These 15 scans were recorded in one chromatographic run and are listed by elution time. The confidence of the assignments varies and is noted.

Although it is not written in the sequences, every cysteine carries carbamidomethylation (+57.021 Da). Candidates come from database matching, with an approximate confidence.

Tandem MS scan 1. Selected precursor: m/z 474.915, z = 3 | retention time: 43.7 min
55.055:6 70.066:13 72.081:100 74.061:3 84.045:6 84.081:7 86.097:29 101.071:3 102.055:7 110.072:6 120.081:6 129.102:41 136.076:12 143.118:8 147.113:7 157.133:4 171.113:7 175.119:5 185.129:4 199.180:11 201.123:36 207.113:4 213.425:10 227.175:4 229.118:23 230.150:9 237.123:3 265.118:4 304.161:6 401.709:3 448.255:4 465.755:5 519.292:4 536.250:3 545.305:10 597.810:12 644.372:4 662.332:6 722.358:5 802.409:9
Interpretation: VEYTKPADAPGFK
Estimated confidence: 99%
Assignments:
immonium P: 70.07
immonium V: 72.08
y1++: 74.06
immonium E-H2O: 84.05
immonium K-NH3: 84.08
immonium E: 102.06
immonium F: 120.08
y1-H2O: 129.10
immonium Y: 136.08
y1: 147.11
a2: 201.12
b2: 229.12
internal TK: 230.15
internal YT-CO: 237.12
internal YT: 265.12
y8++: 401.71
y4: 448.26
y9++: 465.76
y5: 519.29
y11++: 597.81
y12++: 662.33
y8: 802.41

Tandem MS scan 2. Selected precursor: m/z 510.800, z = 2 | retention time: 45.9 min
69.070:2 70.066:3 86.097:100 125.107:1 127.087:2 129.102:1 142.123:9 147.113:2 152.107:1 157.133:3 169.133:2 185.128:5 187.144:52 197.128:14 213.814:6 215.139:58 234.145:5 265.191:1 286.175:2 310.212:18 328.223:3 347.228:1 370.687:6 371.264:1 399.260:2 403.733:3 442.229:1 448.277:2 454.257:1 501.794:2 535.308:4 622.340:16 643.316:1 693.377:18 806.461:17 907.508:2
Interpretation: ITLASSTISK
Estimated confidence: 99%
Assignments:
immonium L/I: 86.10
y1-H2O: 129.10
y1: 147.11
internal LA-CO: 157.13
internal LA: 185.13
a2: 187.14
b2-H2O: 197.13
b2: 215.14
y2: 234.15
internal TLA: 286.18
b3-H2O: 310.21
b3: 328.22
y3: 347.23
a4: 371.26
b4: 399.26
y8++: 403.73
y4: 448.28
y9++: 454.26
p-H2O++: 501.79
y5: 535.31
y6: 622.34
y7: 693.38
y8: 806.46
y9: 907.51

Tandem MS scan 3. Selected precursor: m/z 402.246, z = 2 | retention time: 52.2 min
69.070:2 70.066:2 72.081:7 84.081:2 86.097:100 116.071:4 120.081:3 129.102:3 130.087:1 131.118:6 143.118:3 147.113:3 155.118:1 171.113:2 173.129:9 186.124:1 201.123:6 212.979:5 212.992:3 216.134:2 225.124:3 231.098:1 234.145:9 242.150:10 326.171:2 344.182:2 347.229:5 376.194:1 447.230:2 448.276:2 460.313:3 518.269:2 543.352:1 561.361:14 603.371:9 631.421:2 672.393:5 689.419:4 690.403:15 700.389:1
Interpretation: LSE(+14.02)LLSK
Estimated confidence: 90%
Assignments:
immonium K-NH3: 84.08
immonium L/I: 86.10
y1-H2O: 129.10
y1-NH3: 130.09
y1: 147.11
a2: 173.13
b2: 201.12
y2-H2O: 216.13
internal SE(+14.02): 231.10
y2: 234.15
b3-H2O: 326.17
b3: 344.18
y3: 347.23
y4: 460.31
y5: 603.37
y6-H2O: 672.39
y6: 690.40

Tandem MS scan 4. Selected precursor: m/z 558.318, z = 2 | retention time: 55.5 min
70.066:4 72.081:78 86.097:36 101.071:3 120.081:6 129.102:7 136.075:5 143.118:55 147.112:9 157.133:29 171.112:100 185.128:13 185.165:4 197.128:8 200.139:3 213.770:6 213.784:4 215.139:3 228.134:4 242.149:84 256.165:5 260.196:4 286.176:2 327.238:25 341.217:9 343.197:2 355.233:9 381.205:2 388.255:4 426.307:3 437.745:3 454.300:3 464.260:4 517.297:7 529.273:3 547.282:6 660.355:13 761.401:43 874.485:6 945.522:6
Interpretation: VAAITE(+14.02)EQLK
Estimated confidence: 85%
Lower-ranked matches: something else (confidence 15%)
Assignments:
immonium V: 72.08
immonium L/I: 86.10
immonium Q: 101.07
y1-H2O: 129.10
a2: 143.12
y1: 147.11
internal AI-CO: 157.13
b2: 171.11
internal AI: 185.13
internal IT-H2O: 197.13
internal IT: 215.14
b3: 242.15
internal AAI: 256.17
y2: 260.20
internal AIT: 286.18
a4: 327.24
b4: 355.23
y6++: 381.21
y3: 388.26
y7++: 437.75
y8-H2O++: 464.26
y4: 517.30
y5: 660.36
y6: 761.40
y7: 874.49
y8: 945.52

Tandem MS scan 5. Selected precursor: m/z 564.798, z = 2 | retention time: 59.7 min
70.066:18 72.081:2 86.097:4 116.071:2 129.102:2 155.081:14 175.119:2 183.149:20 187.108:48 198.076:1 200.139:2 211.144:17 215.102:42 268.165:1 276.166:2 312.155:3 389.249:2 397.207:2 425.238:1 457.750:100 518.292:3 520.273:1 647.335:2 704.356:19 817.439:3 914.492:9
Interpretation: AE(+14.02)PLGEELTR
Estimated confidence: 90%
Assignments:
immonium P: 70.07
immonium L/I: 86.10
y1: 175.12
internal PL-CO: 183.15
a2: 187.11
internal PL: 211.14
b2: 215.10
internal PLG: 268.17
y2: 276.17
b3: 312.16
y3: 389.25
internal PLGE: 397.21
b4: 425.24
y8++: 457.75
y4: 518.29
y9-H2O++: 520.27
y5: 647.34
y6: 704.36
y7: 817.44
y8: 914.49

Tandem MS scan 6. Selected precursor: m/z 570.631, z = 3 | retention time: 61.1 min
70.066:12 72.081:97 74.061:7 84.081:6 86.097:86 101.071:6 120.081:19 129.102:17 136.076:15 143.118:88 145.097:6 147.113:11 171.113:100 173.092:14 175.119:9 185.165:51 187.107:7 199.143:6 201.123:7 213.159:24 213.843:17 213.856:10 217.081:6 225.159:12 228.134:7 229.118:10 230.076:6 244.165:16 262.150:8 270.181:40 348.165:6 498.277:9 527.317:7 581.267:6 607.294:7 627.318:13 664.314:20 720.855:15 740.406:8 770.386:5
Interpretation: AVVINDTN(+0.98)AAIEHVSR
Estimated confidence: 80%
Lower-ranked matches: AVVIN(+0.98)DTNAAIEHVSR (confidence 10%)
The fragments leave the site open.
Assignments (first sequence):
immonium V: 72.08
immonium T: 74.06
immonium L/I: 86.10
a2: 143.12
b2: 171.11
y1: 175.12
internal VI-CO: 185.17
internal VS: 187.11
internal VV: 199.14
internal VI: 213.16
internal DT: 217.08
internal IN: 228.13
internal ND: 230.08
y2: 262.15
b3: 270.18
y4: 498.28
y11++: 607.29
y5: 627.32
y12++: 664.31
y13++: 720.86
y6: 740.41
y14++: 770.39

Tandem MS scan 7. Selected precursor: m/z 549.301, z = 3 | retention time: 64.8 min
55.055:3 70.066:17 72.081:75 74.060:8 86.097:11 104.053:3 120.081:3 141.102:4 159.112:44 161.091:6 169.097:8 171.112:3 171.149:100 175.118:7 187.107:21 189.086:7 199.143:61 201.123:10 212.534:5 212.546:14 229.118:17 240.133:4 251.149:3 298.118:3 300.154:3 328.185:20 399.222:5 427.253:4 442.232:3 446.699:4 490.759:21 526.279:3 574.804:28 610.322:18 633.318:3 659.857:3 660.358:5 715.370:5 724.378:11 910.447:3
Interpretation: VVEVAPAPHLEE(+14.02)SVR
Estimated confidence: 45%
Lower-ranked matches: VVEVAPAPHLE(+14.02)ESVR (confidence 45%)
The fragments leave the site open.
Assignments (first sequence):
immonium P: 70.07
immonium V: 72.08
immonium L/I: 86.10
internal AP-CO: 141.10
internal SV-CO: 159.11
internal AP: 169.10
internal VA: 171.11
a2: 171.15
y1: 175.12
internal SV: 187.11
b2: 199.14
internal VE-CO: 201.12
internal VE: 229.12
internal APA: 240.13
internal HL: 251.15
internal EVA: 300.15
b3: 328.19
internal VEVA: 399.22
b4: 427.25
y7++: 442.23
y8++: 490.76
y9++: 526.28
y10++: 574.80
y11++: 610.32
y5: 633.32
y12++: 659.86
y12++ M+1: 660.36
y13-H2O++: 715.37
y13++: 724.38

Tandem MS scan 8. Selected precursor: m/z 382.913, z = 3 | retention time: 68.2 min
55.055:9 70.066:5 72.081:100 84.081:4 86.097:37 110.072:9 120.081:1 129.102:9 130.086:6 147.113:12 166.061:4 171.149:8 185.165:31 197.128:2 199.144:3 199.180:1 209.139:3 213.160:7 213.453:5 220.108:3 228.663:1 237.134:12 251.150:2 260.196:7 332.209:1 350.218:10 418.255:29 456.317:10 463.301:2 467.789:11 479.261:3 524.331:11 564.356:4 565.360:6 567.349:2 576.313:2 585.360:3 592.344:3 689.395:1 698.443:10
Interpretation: VLVHLEPVLK
Estimated confidence: 99%
Assignments:
immonium P: 70.07
immonium V: 72.08
immonium K-NH3: 84.08
immonium L/I: 86.10
immonium H: 110.07
y1-H2O: 129.10
y1-NH3: 130.09
y1: 147.11
a2: 185.17
internal PV: 197.13
internal VH-CO: 209.14
b2: 213.16
y4++: 228.66
internal VH: 237.13
internal HL: 251.15
y2: 260.20
internal LVH: 350.22
y7++: 418.26
y4: 456.32
internal LVHL: 463.30
y8++: 467.79
internal VHLE: 479.26
y9++: 524.33
y5-H2O: 567.35
y5: 585.36
y6: 698.44

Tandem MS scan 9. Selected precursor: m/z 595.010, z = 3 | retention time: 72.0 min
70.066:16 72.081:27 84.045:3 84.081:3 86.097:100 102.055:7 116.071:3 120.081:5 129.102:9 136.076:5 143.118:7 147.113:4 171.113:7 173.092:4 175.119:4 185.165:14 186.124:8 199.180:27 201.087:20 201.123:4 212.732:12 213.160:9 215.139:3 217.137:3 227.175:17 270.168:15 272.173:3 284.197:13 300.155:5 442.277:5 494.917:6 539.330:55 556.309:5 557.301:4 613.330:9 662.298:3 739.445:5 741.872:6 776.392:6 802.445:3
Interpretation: LVGKPSGYIESLPPAVR
Estimated confidence: 80%
Lower-ranked matches: something else (confidence 20%)
Assignments:
immonium P: 70.07
immonium V: 72.08
immonium E-H2O: 84.05
immonium K-NH3: 84.08
immonium L/I: 86.10
immonium E: 102.06
immonium Y: 136.08
internal AV-CO: 143.12
internal AV: 171.11
y1: 175.12
a2: 185.17
internal GK: 186.12
internal SL: 201.12
b2: 213.16
y5++: 270.17
y4: 442.28
y5: 539.33
b11-H2O++: 557.30
y7: 739.45
b8: 802.45

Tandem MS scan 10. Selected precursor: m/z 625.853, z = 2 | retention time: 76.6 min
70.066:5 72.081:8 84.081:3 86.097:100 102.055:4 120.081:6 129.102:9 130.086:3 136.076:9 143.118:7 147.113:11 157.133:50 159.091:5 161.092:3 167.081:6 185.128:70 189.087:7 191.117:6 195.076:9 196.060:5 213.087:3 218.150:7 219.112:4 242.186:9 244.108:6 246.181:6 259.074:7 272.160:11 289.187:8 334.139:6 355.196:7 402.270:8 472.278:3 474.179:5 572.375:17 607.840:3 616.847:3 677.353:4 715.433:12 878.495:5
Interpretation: IASTYE(+14.02)GILAAK
Estimated confidence: 90%
Assignments:
immonium K-NH3: 84.08
immonium L/I: 86.10
y1-H2O: 129.10
y1-NH3: 130.09
immonium Y: 136.08
y1: 147.11
a2: 157.13
internal ST-CO: 161.09
b2: 185.13
internal ST: 189.09
y2: 218.15
b3: 272.16
y3: 289.19
b4-H2O: 355.20
y4: 402.27
y6: 572.38
p-H2O++: 616.85
y7: 715.43
y8: 878.50

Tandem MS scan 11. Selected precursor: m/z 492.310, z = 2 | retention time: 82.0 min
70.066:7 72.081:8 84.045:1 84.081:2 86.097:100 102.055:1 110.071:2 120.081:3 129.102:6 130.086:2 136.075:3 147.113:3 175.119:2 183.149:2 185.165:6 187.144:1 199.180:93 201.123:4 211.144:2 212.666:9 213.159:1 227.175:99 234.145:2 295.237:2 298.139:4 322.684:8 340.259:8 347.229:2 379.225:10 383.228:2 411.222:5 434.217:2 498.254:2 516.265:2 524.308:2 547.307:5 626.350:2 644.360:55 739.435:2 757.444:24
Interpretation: LILPGE(+14.02)LSK
Estimated confidence: 85%
Lower-ranked matches: something else (confidence 15%)
Assignments:
immonium P: 70.07
immonium K-NH3: 84.08
immonium L/I: 86.10
y1-H2O: 129.10
y1-NH3: 130.09
y1: 147.11
internal LP-CO: 183.15
a2: 199.18
internal LS: 201.12
internal LP: 211.14
b2: 227.18
y2: 234.15
internal PGE(+14.02): 298.14
y6++: 322.68
b3: 340.26
y3: 347.23
y7++: 379.23
internal LPGE(+14.02): 411.22
internal PGE(+14.02)LS: 498.25
y5: 547.31
y6-H2O: 626.35
y6: 644.36
y7-H2O: 739.44
y7: 757.44

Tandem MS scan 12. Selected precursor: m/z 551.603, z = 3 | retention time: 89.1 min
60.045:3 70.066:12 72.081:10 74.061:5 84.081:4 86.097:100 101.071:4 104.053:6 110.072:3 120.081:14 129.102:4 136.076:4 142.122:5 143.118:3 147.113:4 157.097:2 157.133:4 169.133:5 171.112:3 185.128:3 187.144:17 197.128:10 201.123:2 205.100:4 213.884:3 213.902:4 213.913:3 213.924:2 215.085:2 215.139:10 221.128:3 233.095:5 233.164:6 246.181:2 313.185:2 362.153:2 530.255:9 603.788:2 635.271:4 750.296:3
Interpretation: ITMTFPVLN(+0.98)HCYR
Estimated confidence: 50%
Lower-ranked matches: something else (confidence 50%)
Assignments:
immonium P: 70.07
immonium V: 72.08
immonium T: 74.06
immonium L/I: 86.10
immonium M: 104.05
immonium H: 110.07
immonium F: 120.08
immonium Y: 136.08
a2: 187.14
b2-H2O: 197.13
internal TM-CO: 205.10
internal TM-H2O: 215.09
b2: 215.14
internal TM: 233.10
y8++: 530.26
y9++: 603.79
y4: 635.27
y5: 750.30

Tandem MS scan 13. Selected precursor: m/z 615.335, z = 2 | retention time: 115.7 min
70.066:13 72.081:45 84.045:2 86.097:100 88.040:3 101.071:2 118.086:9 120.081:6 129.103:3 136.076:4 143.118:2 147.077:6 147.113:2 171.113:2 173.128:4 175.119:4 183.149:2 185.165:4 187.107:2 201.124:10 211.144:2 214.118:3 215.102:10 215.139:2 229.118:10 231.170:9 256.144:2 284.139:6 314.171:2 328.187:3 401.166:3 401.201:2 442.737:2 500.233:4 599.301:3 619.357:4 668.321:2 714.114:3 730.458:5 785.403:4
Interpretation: VPTSDVSVVDLV
Estimated confidence: 85%
Lower-ranked matches: something else (confidence 15%)
Assignments:
immonium P: 70.07
immonium V: 72.08
immonium L/I: 86.10
immonium D: 88.04
y1: 118.09
internal VS: 187.11
internal DL-CO: 201.12
internal DV: 215.10
internal DL: 229.12
y2: 231.17
internal VVD: 314.17
y3-H2O: 328.19
internal PTSD: 401.17
internal DVSV: 401.20
b5: 500.23
b6: 599.30
b7-H2O: 668.32
b8: 785.40

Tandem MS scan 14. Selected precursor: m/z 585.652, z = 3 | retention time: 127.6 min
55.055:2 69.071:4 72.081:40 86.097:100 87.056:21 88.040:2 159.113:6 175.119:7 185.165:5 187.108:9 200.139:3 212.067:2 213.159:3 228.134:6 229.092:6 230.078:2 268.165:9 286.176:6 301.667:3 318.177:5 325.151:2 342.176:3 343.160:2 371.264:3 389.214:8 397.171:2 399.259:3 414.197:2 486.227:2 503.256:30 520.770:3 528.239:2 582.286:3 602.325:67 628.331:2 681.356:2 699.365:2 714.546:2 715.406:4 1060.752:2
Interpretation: VSVLNDALNNIVNAE(+14.02)R
Estimated confidence: 90%
Assignments:
immonium V: 72.08
immonium L/I: 86.10
immonium N: 87.06
immonium D: 88.04
a2: 159.11
y1: 175.12
internal VL-CO: 185.17
b2: 187.11
internal LN-CO: 200.14
internal VL: 213.16
internal LN: 228.13
internal NN: 229.09
internal ND: 230.08
b3-H2O: 268.17
b3: 286.18
y5++: 301.67
y2: 318.18
internal LNN: 342.18
internal LND: 343.16
a4: 371.26
y3: 389.21
b4: 399.26
internal LNDA: 414.20
y4-NH3: 486.23
y4: 503.26
y5: 602.33
b6: 628.33
b7-H2O: 681.36
b7: 699.37
y6: 715.41

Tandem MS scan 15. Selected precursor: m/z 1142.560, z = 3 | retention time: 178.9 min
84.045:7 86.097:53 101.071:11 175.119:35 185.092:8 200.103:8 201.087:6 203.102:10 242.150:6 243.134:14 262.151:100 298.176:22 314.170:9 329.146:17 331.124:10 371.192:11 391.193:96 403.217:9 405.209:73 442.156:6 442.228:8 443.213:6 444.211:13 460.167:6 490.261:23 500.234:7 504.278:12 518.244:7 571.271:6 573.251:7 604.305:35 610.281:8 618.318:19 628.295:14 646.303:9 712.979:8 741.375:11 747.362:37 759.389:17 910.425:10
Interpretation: TTISDQLSSTLNQLQAELEQSDLYE(+14.02)NVESR
Estimated confidence: 25%
Lower-ranked matches: TTISDQLSSTLNQLQAELEQSDLYENVE(+14.02)SR (confidence 10%); something else (confidence 65%)
The fragments leave the site open.
Assignments (first sequence):
immonium E-H2O: 84.05
immonium L/I: 86.10
immonium Q: 101.07
y1: 175.12
b2-H2O: 185.09
internal QA: 200.10
internal AE: 201.09
b2: 203.10
internal QL: 242.15
internal EL: 243.13
y2: 262.15
b3-H2O: 298.18
internal AEL: 314.17
internal QAE: 329.15
internal SDQ: 331.12
internal LEQ: 371.19
y3: 391.19
b4: 403.22
internal LQAE: 442.23
internal AELE: 443.21
internal ISDQ: 444.21
internal EQSD: 460.17
y4: 490.26
b5-H2O: 500.23
b5: 518.24
y5: 604.31
b6-H2O: 628.30
b6: 646.30
b7-H2O: 741.38
y6: 747.36
b7: 759.39
y7: 910.43

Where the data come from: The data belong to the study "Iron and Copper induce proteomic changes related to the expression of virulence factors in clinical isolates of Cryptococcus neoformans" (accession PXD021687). Biological source: Cryptococcus neoformans VNI. The study asks how combined iron and copper exposure changes the cytoplasmic proteome of two clinical isolates of Cryptococcus neoformans var. grubii VNI with high and low pathogenicity. Each isolate was grown in minimal medium with or without 50 µM iron plus 500 µM copper, in four biological replicates, and the conditions were compared by label-free quantitative proteomics. Conditions of this sample: strain: clinical isolate 2807 (VNI); material: cytoplasmic protein extract of yeast cells; medium: minimal medium. The digesting enzyme was trypsin. Acquisition was done on Q Exactive HF.